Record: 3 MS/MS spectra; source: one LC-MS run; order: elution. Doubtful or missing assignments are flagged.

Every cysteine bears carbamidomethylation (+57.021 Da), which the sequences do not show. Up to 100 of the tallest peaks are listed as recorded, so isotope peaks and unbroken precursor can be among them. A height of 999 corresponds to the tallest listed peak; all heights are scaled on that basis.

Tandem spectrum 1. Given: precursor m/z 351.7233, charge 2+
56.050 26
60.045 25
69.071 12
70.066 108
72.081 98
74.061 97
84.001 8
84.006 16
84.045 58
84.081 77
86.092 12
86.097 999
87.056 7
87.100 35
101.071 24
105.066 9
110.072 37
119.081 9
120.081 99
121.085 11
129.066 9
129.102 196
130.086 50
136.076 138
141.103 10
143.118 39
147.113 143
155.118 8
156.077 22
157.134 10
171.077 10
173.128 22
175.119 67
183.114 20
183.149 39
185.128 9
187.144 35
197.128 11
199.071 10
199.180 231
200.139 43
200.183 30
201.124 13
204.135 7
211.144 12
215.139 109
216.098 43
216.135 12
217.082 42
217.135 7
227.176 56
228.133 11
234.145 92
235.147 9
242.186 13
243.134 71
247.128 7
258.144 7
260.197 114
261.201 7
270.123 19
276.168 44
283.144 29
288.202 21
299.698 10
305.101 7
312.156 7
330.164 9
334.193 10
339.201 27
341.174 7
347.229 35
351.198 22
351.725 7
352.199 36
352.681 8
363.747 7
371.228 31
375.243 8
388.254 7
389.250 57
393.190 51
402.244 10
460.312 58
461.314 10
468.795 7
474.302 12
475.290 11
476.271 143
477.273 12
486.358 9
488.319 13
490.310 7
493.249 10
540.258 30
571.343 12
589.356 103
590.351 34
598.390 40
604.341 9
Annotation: no assignments
Suggested sequence: unknown

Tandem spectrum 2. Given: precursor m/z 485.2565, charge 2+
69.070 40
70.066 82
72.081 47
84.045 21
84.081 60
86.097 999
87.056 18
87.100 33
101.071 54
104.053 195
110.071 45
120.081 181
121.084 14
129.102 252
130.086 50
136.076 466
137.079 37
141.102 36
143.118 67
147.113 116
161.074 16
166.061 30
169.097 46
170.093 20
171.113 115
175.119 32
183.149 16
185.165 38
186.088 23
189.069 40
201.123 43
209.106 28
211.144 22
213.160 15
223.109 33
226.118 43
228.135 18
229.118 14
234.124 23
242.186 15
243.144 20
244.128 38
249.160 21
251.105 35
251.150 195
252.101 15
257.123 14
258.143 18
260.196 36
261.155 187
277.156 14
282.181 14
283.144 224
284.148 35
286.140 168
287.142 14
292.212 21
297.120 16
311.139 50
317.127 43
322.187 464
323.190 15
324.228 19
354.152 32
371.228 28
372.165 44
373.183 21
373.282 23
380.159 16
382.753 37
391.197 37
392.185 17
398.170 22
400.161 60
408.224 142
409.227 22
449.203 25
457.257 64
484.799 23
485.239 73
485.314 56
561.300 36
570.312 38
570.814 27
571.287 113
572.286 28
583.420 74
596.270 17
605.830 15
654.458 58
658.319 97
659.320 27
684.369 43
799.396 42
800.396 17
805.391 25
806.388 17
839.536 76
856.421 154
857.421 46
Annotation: 86.097 imm. L/I; 136.076 imm. Y; 129.102 y1-H2O; 261.155 y2; 120.081 imm. F; 286.140 b3; 147.113 y1; 84.081 imm. K-NH3; 130.086 y1-NH3; 684.369 y5; 201.123 a2; 244.128 y2-NH3; 391.197 int(YLN); 137.079 imm. Y isotope; 87.100 imm. L/I isotope; 805.391 b7-H2O; 243.144 y2-H2O; 87.056 imm. N; 258.143 a3; 806.388 b7-H2O isotope; 596.270 b5; 229.118 b2; 121.084 imm. F isotope; 287.142 b3 isotope
Suggested sequence: DIGFYLNK
Probability correct: 55%
Alternative assignments: none
Further peaks fit a co-eluting peptide: MGQAPIILK, 2+, precursor 485.79. Ions: 189.069 b2; 260.196 y2; 317.127 b3; 373.282 y3; 583.420 y5; 654.458 y6; 839.536 y8

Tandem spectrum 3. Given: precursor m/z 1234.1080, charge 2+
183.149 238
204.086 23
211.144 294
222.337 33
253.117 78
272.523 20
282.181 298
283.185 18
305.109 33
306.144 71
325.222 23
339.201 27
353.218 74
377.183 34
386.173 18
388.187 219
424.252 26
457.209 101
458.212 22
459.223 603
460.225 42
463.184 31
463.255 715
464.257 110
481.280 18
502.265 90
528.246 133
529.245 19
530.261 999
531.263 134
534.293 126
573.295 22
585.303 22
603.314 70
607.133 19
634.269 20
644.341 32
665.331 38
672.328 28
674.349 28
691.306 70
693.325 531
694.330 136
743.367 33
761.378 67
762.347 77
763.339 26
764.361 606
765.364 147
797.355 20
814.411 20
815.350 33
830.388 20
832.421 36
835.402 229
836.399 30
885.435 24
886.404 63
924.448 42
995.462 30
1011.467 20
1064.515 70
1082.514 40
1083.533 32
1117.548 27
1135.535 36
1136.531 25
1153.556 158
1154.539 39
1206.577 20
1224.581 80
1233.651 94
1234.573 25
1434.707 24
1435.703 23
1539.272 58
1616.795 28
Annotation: no assignments
Suggested sequence: unassigned

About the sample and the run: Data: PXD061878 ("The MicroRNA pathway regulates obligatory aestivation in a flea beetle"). Organism: Psylliodes chrysocephalus. Recorded for this sample: material: whole body, adult females (pool of 4). Protease used: trypsin. Spectra from Q Exactive, fragmentation method HCD.